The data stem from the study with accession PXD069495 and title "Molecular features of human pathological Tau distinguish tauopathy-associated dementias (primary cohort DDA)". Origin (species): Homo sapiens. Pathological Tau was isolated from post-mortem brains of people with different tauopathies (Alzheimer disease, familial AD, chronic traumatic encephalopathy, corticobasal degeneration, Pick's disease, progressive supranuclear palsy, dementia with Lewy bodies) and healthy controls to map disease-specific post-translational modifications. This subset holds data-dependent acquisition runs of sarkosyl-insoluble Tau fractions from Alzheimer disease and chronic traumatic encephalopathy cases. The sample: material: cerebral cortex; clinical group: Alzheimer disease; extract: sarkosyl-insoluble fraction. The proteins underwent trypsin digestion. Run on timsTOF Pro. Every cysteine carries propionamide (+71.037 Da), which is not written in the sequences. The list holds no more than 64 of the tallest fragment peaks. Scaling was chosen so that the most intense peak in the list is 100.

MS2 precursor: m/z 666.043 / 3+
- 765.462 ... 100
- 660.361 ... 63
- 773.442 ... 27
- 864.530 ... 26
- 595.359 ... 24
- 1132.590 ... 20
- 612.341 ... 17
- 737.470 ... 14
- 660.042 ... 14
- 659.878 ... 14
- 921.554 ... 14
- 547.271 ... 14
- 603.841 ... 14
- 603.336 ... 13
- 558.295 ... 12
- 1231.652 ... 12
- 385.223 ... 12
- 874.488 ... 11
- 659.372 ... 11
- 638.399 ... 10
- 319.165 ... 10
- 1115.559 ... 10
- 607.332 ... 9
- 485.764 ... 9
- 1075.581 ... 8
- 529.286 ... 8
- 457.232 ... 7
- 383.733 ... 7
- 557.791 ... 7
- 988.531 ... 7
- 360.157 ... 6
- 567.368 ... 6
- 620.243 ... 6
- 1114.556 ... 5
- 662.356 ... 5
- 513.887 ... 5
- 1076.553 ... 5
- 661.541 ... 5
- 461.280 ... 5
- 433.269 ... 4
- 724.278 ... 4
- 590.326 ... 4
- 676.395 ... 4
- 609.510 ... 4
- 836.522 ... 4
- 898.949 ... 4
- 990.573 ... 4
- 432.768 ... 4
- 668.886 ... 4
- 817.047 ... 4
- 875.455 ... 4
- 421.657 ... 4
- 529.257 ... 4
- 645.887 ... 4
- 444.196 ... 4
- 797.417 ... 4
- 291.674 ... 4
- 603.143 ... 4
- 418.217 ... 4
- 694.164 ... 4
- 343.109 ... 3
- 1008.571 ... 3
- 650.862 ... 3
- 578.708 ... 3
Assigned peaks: 319.165 y3 +N[Deamidated]GK; 547.271 y5 +EV; 660.361 y6 +I; 773.442 y7 +I; 874.488 y8 +T; 988.531 y9 +N; 1132.590 y11 +GS; 1231.652 y12 +V; 385.223 b3 +DRL; 595.359 b5 +PL; 765.462 b7 +AV; 864.530 b8 +V; 432.768 b8++; 921.554 b9 +G; 461.280 b9++; 612.341 b12++ +SNT; 668.886 b13++ +I; 529.257 y5-H2O; 485.764 y9-H2O++; 529.286 y10-H2O++; 1115.559 y11-NH3; 557.791 y11-H2O++; 607.332 y12-H2O++; 990.573 b10-H2O; 603.336 b12-H2O++; 659.878 b13-H2O++; 737.470 a7; 660.042 precursor-H2O+++; 457.232 IEVN[Deamidated] internal; 603.841 b12-H2O++ M+1
Best candidate: DRLPLAVVGSNTIIEVN[Deamidated]GK, very likely
Modified residues: deamidation on N17
Elemental formula: C87H150N24O29
Explained intensity: 74%
Backbone bonds with an ion: 11 of 18
From protein: Septin-7 (SEPTIN7, Q16181)
Residues: 242-260
Precursor neutral mass: 1995.107 Da
Order not shown by the fragments: D1-L3, P4-L5, A6-V7, E15-V16, N17-K19